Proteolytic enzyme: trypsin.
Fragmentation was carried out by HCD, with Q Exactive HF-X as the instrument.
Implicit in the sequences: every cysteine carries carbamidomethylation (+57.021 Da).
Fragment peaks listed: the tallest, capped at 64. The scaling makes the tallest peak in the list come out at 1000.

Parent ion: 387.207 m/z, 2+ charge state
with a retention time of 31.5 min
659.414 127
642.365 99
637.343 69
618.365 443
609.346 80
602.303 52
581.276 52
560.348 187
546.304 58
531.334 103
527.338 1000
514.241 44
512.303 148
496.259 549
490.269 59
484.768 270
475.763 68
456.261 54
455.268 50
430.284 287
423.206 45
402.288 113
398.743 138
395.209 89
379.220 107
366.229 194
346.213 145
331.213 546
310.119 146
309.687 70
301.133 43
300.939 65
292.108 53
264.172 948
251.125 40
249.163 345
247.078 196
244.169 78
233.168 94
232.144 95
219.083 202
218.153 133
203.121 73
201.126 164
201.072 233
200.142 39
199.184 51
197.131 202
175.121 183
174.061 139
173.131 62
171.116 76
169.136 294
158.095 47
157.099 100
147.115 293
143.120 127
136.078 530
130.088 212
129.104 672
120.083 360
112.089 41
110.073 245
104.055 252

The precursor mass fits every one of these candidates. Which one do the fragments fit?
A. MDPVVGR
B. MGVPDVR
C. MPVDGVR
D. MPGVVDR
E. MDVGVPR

Pick A, MDPVVGR.

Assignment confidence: firm
Peak identities: 175.121 is y1, 232.144 is y2, 331.213 is y3, 430.284 is y4, 527.338 is y5, 264.172 is y5^2+, 642.365 is y6, 247.078 is b2, 158.095 is y1-NH3, 219.083 is a2, 104.055 is immonium M, 112.089 is immonium R-NH3